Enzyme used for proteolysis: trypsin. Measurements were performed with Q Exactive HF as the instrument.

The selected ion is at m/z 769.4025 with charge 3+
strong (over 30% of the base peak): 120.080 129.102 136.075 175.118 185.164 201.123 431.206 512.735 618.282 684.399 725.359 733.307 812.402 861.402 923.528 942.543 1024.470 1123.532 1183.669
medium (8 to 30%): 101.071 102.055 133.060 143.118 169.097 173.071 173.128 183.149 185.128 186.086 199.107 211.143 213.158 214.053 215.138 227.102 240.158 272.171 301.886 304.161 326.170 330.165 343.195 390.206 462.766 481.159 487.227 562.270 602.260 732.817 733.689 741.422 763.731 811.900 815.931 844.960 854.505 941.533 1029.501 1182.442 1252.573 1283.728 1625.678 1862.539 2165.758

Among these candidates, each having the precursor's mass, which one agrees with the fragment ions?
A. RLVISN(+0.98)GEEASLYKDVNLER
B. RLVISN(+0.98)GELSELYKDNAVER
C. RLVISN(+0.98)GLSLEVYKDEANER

C, RLVISN(+0.98)GLSLEVYKDEANER. Match counts for b and y ions: 5 for A, 5 for B and 18 for C.

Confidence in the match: good, 95%
Peak annotations:
ion	m/z
immonium E	102.055
immonium Y	136.075
internal IS-CO	173.128
y1	175.118
internal LV-CO	185.164
internal AN	186.086
internal IS	201.123
internal LV	213.158
y2	304.161
internal SLE	330.165
y7²⁺	431.206
y8²⁺	512.735
y9²⁺	562.270
y5	618.282
b6	684.399
y6	733.307
b7	741.422
p-NH3³⁺	763.731
y14²⁺	811.900
y14²⁺ iso1	812.402
b15²⁺	844.960
b8	854.505
y7	861.402
b9-H2O	923.528
b9	941.533
b9 iso1	942.543
y8	1024.470
y9	1123.532
b11	1183.669
y10	1252.573